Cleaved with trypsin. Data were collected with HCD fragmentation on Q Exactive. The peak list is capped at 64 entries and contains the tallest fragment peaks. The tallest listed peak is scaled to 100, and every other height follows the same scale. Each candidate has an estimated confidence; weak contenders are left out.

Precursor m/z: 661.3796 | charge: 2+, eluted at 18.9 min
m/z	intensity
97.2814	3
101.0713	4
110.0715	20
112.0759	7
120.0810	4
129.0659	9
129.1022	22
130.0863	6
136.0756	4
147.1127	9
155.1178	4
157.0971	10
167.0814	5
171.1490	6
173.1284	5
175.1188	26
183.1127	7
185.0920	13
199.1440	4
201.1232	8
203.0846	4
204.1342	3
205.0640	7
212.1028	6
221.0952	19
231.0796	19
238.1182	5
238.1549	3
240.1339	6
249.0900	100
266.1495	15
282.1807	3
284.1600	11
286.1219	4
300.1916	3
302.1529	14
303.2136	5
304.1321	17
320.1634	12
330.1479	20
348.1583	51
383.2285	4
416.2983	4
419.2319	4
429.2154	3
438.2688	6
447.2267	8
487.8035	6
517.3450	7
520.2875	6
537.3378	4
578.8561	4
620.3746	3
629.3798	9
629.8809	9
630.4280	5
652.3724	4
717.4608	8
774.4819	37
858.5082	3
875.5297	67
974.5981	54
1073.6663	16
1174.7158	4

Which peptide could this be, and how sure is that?
M[+15.9949]TVVTGSLTIKR (confidence 99%)

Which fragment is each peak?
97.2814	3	?
101.0713	4	?
110.0715	20	?
112.0759	7	?
120.0810	4	?
129.0659	9	?
129.1022	22	?
130.0863	6	?
136.0756	4	?
147.1127	9	?
155.1178	4	?
157.0971	10	?
167.0814	5	?
171.1490	6	internal VV-28
173.1284	5	internal TV-28
175.1188	26	y1
183.1127	7	internal TV-18
185.0920	13	b2-64
199.1440	4	internal VV
201.1232	8	internal TV
203.0846	4	?
204.1342	3	?
205.0640	7	?
212.1028	6	?
221.0952	19	a2
231.0796	19	b2-18
238.1182	5	?
238.1549	3	?
240.1339	6	?
249.0900	100	b2
266.1495	15	?
282.1807	3	internal TVV-18
284.1600	11	b3-64
286.1219	4	?
300.1916	3	internal TVV
302.1529	14	?
303.2136	5	y2
304.1321	17	?
320.1634	12	a3
330.1479	20	b3-18
348.1583	51	b3
383.2285	4	b4-64
416.2983	4	y3
419.2319	4	a4
429.2154	3	b4-18
438.2688	6	y8^2
447.2267	8	b4
487.8035	6	y9^2
517.3450	7	y4
520.2875	6	?
537.3378	4	y10^2
578.8561	4	y11-18^2
620.3746	3	?
629.3798	9	p-64^2
629.8809	9	p-64^2 isotope
630.4280	5	y5
652.3724	4	p-18^2
717.4608	8	y6
774.4819	37	y7
858.5082	3	y8-17
875.5297	67	y8
974.5981	54	y9
1073.6663	16	y10
1174.7158	4	y11

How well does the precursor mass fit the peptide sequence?
Theoretical m/z 661.3790; mass error +0.9 ppm.

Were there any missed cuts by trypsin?
1, after K11.